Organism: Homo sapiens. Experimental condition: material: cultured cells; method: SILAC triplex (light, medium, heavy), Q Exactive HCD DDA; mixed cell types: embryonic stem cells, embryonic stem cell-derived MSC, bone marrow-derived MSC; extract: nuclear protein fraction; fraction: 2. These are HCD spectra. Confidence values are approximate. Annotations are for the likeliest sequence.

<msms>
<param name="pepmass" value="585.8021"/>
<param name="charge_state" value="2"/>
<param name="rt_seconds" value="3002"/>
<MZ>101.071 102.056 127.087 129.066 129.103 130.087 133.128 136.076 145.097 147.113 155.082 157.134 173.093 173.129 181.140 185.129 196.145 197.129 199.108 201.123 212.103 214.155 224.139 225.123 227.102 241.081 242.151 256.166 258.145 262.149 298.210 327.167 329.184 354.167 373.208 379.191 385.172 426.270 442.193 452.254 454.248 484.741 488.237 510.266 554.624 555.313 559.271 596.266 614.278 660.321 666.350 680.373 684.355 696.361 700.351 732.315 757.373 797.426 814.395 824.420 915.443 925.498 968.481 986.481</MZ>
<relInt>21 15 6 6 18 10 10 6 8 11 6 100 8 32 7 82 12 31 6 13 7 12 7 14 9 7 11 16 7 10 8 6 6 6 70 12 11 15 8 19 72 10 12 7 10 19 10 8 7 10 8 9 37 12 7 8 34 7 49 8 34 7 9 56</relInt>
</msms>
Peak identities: 147.113 is y1 +K, 373.208 is y3 +PE, 488.237 is y4 +D, 559.271 is y5 +A, 660.321 is y6 +T, 757.373 is y7 +P, 379.191 is y7^2, 814.395 is y8 +G, 915.443 is y9 +T, 986.481 is y10 +A, 185.129 is b2 +AI, 256.166 is b3 +A, 129.103 is y1-18, 130.087 is y1-17, 258.145 is y2-18, 484.741 is y10-18^2, 157.134 is a2, 127.087 is int. GP-28, 145.097 is int. AT-28, 155.082 is int. GP, 173.093 is int. AT, 199.108 is int. PT, 227.102 is int. PE, 327.167 is int. ATGP, 385.172 is int. PTAD, 102.056 is imm. E
Proposed peptides:
- AIATGPTADPEK, 0.99
Modifications: none
Chemical formula: C50H83N13O19
Calculated monoisotopic mass: 1169.5928 Da
Precursor mass error: -2.7 ppm
Explained intensity: 55%
Bond coverage: 9 of 11
Protein match: CREB-binding protein (CREBBP, Q92793)
Organism: Homo sapiens
Measured neutral mass: 1169.590 Da